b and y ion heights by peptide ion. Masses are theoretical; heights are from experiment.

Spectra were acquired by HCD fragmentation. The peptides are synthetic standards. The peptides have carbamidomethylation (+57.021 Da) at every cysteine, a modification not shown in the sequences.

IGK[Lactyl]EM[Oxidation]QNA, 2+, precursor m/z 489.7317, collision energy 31
[
[171.113]=217 <b2>
[204.098]=511 <y2>
[250.639]=12 <b4²⁺>
[324.157]=571 <b5²⁺>
[332.156]=82 <y3>
[371.229]=1000 <b3>
[388.186]=197 <b6²⁺>
[445.208]=109 <b7²⁺>
[479.192]=92 <y4>
[500.271]=788 <b4>
[647.307]=432 <b5>
[775.365]=353 <b6>
[889.408]=55 <b7>
]

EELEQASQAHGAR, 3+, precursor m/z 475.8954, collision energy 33
[
[175.119]=298 <y1>
[220.622]=103 <y4²⁺>
[246.156]=91 <y2>
[256.140]=161 <y5²⁺>
[259.092]=554 <b2>
[303.178]=845 <y3>
[320.170]=94 <y6²⁺>
[363.686]=650 <y7²⁺>
[372.177]=25 <b3>
[399.204]=758 <y8²⁺>
[440.236]=951 <y4>
[463.234]=239 <y9²⁺>
[511.274]=1000 <y5>
[527.755]=167 <y10²⁺>
[584.297]=121 <y11²⁺>
[639.332]=460 <y6>
[726.364]=962 <y7>
[797.401]=825 <y8>
[925.460]=226 <y9>
[1054.502]=44 <y10>
]

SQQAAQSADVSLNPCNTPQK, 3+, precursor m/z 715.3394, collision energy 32
[
[147.113]=1000 <y1>
[216.098]=471 <b2>
[237.140]=17 <y4²⁺>
[275.171]=174 <y2>
[344.156]=539 <b3>
[372.224]=540 <y3>
[374.176]=41 <y6²⁺>
[415.194]=405 <b4>
[422.703]=475 <y7²⁺>
[473.272]=154 <y4>
[479.724]=43 <y8²⁺>
[486.231]=371 <b5>
[579.782]=36 <y10²⁺>
[587.315]=193 <y5>
[629.316]=43 <y11²⁺>
[701.321]=43 <b7>
[747.345]=208 <y6>
[844.398]=642 <y7>
[958.441]=364 <y8>
[986.454]=68 <b10>
[1158.557]=57 <y10>
[1443.690]=50 <y13>
]

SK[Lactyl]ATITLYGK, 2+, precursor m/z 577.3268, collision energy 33
[
[147.113]=736 <y1>
[204.134]=329 <y2>
[288.155]=581 <b2>
[359.193]=211 <b3>
[367.198]=482 <y3>
[480.282]=144 <y4>
[581.329]=214 <y5>
[694.413]=173 <y6>
[795.461]=396 <y7>
[866.498]=1000 <y8>
]

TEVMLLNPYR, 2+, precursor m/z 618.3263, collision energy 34
[
[175.119]=1000 <y1>
[231.098]=367 <b2>
[330.166]=246 <b3>
[338.182]=62 <y2>
[435.235]=80 <y3>
[549.278]=155 <y4>
[574.291]=100 <b5>
[662.362]=259 <y5>
[775.446]=288 <y6>
[906.487]=400 <y7>
[1005.555]=297 <y8>
]

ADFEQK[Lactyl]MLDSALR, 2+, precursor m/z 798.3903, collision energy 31
[
[175.119]=1000 <y1>
[187.071]=81 <b2>
[288.203]=136 <y2>
[334.140]=303 <b3>
[359.240]=163 <y3>
[403.215]=47 <y7²⁺>
[446.272]=430 <y4>
[463.182]=140 <b4>
[518.244]=55 <b8²⁺>
[561.299]=537 <y5>
[674.383]=423 <y6>
[705.358]=100 <y11²⁺>
[711.334]=120 <b12²⁺>
[791.357]=242 <b6>
[805.424]=992 <y7>
[922.398]=10 <b7>
[1005.540]=803 <y8>
[1133.598]=438 <y9>
[1262.641]=142 <y10>
[1308.578]=10 <b11>
[1409.709]=23 <y11>
[1421.662]=24 <b12>
]

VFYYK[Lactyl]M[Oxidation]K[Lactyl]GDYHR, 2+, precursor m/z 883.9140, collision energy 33
[
[175.119]=520 <y1>
[247.144]=1000 <b2>
[312.178]=246 <y2>
[410.207]=369 <b3>
[475.241]=565 <y3>
[590.268]=200 <y4>
[597.782]=191 <y8²⁺>
[647.290]=590 <y5>
[679.314]=253 <y9²⁺>
[760.846]=186 <y10²⁺>
[847.406]=581 <y6>
[994.441]=484 <y7>
[1194.557]=443 <y8>
[1357.620]=283 <y9>
[1520.684]=175 <y10>
]

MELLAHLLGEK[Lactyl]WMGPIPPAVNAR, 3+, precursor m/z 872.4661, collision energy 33
[
[175.119]=86 <y1>
[261.090]=89 <b2>
[314.182]=126 <y6²⁺>
[362.709]=576 <y7²⁺>
[374.174]=56 <b3>
[459.267]=47 <y4>
[487.258]=17 <b4>
[530.305]=31 <y5>
[558.296]=20 <b5>
[627.357]=198 <y6>
[654.355]=26 <b11²⁺>
[695.354]=107 <b6>
[724.410]=1000 <y7>
[747.395]=25 <b12²⁺>
[808.439]=163 <b7>
[812.915]=21 <b13²⁺>
[837.494]=35 <y8>
[841.426]=24 <b14²⁺>
[921.523]=192 <b8>
[934.547]=418 <y9>
[978.544]=47 <b9>
[991.568]=646 <y10>
[1107.587]=135 <b10>
[1122.609]=208 <y11>
[1307.703]=240 <b11>
[1308.688]=218 <y12>
[1493.782]=104 <b12>
[1624.823]=38 <b13>
[1681.844]=47 <b14>
]

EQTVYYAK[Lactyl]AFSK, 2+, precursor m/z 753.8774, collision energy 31
[
[147.113]=178 <y1>
[234.145]=236 <y2>
[258.108]=466 <b2>
[359.156]=250 <b3>
[362.205]=8 <y6²⁺>
[381.213]=349 <y3>
[443.737]=19 <y7²⁺>
[452.250]=465 <y4>
[458.225]=29 <b4>
[621.288]=18 <b5>
[625.327]=54 <y10²⁺>
[652.366]=387 <y5>
[689.356]=68 <y11²⁺>
[723.404]=697 <y6>
[855.388]=7 <b7>
[886.467]=787 <y7>
[1049.530]=1000 <y8>
[1148.599]=221 <y9>
[1249.646]=297 <y10>
[1273.610]=4 <b10>
]

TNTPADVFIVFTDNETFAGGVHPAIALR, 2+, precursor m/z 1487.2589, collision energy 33
[
[175.119]=1000 <y1>
[216.098]=273 <b2>
[288.203]=121 <y2>
[359.240]=243 <y3>
[640.414]=855 <y6>
[699.331]=220 <b7>
[777.473]=416 <y7>
[959.483]=186 <b9>
[990.584]=271 <y10>
[1061.621]=217 <y11>
[1309.738]=278 <y13>
[1552.823]=259 <y15>
[1664.780]=160 <b15>
[1768.898]=292 <y17>
[1915.966]=362 <y18>
]

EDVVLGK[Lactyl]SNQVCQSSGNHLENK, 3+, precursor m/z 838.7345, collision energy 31
[
[131.081]=65 <y2²⁺>
[147.113]=262 <y1>
[245.077]=583 <b2>
[261.156]=111 <y2>
[344.145]=1000 <b3>
[390.198]=92 <y3>
[443.214]=479 <b4>
[503.282]=131 <y4>
[556.298]=130 <b5>
[621.322]=106 <b11²⁺>
[754.384]=216 <y6>
[811.406]=48 <y7>
[851.384]=19 <y15²⁺>
[900.467]=31 <b8>
[979.953]=305 <y17²⁺>
[985.470]=445 <y9>
[1014.510]=147 <b9>
[1193.077]=42 <y21²⁺>
]